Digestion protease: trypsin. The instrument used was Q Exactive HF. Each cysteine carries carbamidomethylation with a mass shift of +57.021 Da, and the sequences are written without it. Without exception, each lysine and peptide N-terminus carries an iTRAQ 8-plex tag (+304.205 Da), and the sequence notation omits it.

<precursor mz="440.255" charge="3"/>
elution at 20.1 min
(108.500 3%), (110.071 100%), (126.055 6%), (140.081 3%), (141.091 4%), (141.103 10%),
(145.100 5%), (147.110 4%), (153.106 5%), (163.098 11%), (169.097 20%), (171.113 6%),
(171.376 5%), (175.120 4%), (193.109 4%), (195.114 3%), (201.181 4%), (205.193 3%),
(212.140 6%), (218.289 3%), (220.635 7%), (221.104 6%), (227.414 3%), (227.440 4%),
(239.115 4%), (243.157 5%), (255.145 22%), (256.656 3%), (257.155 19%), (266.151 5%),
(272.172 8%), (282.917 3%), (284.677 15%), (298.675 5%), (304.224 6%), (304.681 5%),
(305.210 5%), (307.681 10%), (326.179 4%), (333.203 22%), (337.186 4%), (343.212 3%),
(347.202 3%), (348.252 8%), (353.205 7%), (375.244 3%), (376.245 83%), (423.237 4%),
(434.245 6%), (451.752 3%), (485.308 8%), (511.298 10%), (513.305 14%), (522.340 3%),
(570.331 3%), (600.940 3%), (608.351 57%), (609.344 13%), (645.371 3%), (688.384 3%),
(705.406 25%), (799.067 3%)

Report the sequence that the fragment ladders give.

The precursor ion (m/z 440.255, charge 3+) has a neutral mass of 1317.743 Da.

Beginning at water plus a proton (19.018), read the y ions from the C-terminus:
y1 175.120: +156.102 = R
y2 272.172: +97.052 = P
y3 343.212: +71.040 = A
y5 511.298: +168.086 = maybe A + P; order not shown
y6 608.351: +97.053 = P
y7 705.406: +97.055 = P
Between the last y ion and the whole peptide (MH+): 613.34 = a stretch that the mass alone does not identify

b series | from N-terminus | start H+ (1.007):
b1 376.245: +375.238 = A with the terminal +304.21
b2 513.305: +137.060 = H

Given the precursor mass, the b ion at 513.305 and the y ion at 705.406 break bonds that are 101.05 apart: T

So far the sequence reads AHTPP(168.086 Da)APR, with masses in place of the unread parts.

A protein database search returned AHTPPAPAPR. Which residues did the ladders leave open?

Gap 168.086 -> AP (168.090)
Whole peptide: calculated 1317.746 Da, measured 1317.743.

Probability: 0.99
Annotated peaks: immonium H = 110.07; int(PA-CO) = 141.10; int(PA) = 169.10; y1 = 175.12; int(PP) = 195.11; y4^2 = 220.64; int(HT-H2O) = 221.10; int(HT) = 239.12; y2-NH3 = 255.15; b2^2 = 257.16; int(PPA) = 266.15; y2 = 272.17; b3-H2O^2 = 298.68; y6^2 = 304.68; whole tag = 305.21; b3^2 = 307.68; y3-NH3 = 326.18; int(PAPA) = 337.19; y3 = 343.21; b4-H2O^2 = 347.20; a1 = 348.25; y7^2 = 353.21; b1 = 376.25; y4-NH3 = 423.24; p-H2O^3 = 434.25; a2 = 485.31; y5 = 511.30; b2 = 513.31; y6 = 608.35; y7-NH3 = 688.38; y7 = 705.41